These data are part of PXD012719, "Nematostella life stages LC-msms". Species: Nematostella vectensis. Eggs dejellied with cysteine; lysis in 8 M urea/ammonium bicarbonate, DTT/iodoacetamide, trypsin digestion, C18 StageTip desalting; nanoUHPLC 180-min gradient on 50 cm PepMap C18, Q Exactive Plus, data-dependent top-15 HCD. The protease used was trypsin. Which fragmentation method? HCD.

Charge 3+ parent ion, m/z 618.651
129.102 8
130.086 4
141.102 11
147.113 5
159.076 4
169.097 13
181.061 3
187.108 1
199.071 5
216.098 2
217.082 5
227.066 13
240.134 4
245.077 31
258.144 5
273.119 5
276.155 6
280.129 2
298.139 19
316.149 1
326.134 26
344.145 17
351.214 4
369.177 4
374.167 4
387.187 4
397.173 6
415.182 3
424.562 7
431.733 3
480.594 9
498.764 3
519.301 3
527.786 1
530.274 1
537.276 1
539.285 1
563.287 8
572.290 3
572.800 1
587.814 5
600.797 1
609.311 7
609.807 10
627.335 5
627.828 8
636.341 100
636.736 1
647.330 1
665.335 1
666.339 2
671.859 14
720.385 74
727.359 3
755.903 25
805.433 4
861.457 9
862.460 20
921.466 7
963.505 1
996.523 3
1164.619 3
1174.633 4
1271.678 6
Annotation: y1 at 147.113 | y2 at 276.155 | y6 at 727.359 | y8 at 921.466 | y9(2+) at 539.285 | y10(2+) at 587.814 | y11 at 1271.678 | y11(2+) at 636.341 | y12(2+) at 671.859 | y13(2+) at 720.385 | y14(2+) at 755.903 | y15(2+) at 805.433 | b2 at 245.077 | b3 at 344.145 | b4 at 415.182 | y1-H2O at 129.102 | y1-NH3 at 130.086 | y2-H2O at 258.144 | y3-H2O at 387.187 | y11-H2O(2+) at 627.335 | y11-NH3(2+) at 627.828 | b2-H2O at 227.066 | b3-H2O at 326.134 | b4-H2O at 397.173 | a2 at 217.082 | a3 at 316.149 | int. AP-CO at 141.102 | int. AP at 169.097 | int. APA at 240.134 | int. PPR at 351.214 | int. PAPPR at 519.301
Peptide matches:
1) EDVAPAPPRPPPPQEEK (almost certain)
Explained intensity: 73%
Bond coverage: 11 of 16
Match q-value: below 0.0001
Protein match: Vinculin (NEMVEDRAFT_v1g245872, A7SKI3)
Position in protein: 744-760